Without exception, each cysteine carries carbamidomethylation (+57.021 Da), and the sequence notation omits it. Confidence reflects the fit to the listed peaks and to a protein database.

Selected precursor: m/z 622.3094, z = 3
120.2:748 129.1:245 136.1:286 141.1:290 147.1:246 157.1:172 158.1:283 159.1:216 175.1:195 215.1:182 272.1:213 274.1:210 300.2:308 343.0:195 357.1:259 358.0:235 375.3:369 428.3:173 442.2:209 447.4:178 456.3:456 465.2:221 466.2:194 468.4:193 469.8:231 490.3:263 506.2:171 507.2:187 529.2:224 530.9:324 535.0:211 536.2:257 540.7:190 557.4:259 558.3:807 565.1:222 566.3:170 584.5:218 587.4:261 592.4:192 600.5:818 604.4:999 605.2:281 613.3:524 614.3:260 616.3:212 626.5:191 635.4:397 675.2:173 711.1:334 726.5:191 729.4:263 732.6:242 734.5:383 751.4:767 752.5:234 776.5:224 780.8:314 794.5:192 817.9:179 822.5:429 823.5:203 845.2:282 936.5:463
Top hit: IWGVTGDSLNAFNDSLR
Confidence: 99%
Mods: none | Calculated monoisotopic mass: 1863.9115 Da | Precursor error: -2.8 ppm | Explained intensity: 36% | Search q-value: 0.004 | Precursor neutral mass: 1863.906 Da | Stretches of unproven order: I1-W2, G3-V4, S8-L9, S15-L16
Fragment matches:
120.2  F immonium
158.1  y1-NH3
175.1  y1
300.2  b2
375.3  y3
428.3  a4
456.3  b4
465.2  b9++
490.3  y4
557.4  b5
604.4  y5
626.5  y11++
729.4  b7
751.4  y6
752.5  y6 iso1
822.5  y7
823.5  y7 iso1
936.5  y8

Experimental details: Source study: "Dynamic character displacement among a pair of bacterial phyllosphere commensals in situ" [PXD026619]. Species listed for the study: Rhizobium sp. Leaf68 and Sphingomonas sp. Leaf257. Digest: trypsin. Setup: Orbitrap Fusion, HCD. The fragment scans are low resolution (about ±0.5 m/z).